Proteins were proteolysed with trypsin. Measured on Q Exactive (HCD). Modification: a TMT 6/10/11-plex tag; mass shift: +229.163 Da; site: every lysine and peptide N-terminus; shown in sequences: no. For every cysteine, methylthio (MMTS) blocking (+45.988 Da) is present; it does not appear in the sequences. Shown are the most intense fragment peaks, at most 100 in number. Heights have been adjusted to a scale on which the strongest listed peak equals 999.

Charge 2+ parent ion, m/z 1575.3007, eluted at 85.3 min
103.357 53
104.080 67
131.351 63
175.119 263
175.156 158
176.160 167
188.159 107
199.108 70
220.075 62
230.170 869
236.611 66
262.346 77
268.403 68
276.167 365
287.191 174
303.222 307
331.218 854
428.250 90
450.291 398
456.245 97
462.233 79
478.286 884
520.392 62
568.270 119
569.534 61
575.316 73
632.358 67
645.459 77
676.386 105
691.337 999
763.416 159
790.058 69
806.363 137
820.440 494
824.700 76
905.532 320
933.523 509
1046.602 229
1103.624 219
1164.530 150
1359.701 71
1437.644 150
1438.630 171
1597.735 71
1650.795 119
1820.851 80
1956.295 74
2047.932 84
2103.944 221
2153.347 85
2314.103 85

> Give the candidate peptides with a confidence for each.
TFPTSGLLGPEGNLVSWNLMDQTGETR
Estimated confidence: confident, 99%
Runners-up: -

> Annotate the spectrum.
175.119,y1
276.167,y2
462.233,y4
691.337,y6
806.363,y7
1164.530,y10
1437.644,y12
1820.851,y16
331.218,b1
478.286,b2
676.386,b4
763.416,b5
820.440,b6
933.523,b7
1046.602,b8
1103.624,b9
303.222,a1
450.291,a2
905.532,a7
199.108,int. PT
456.245,int. PTSGL
230.170,whole tag

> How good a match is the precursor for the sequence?
The calculated m/z comes out at 1575.2924, for an error of +5.3 ppm.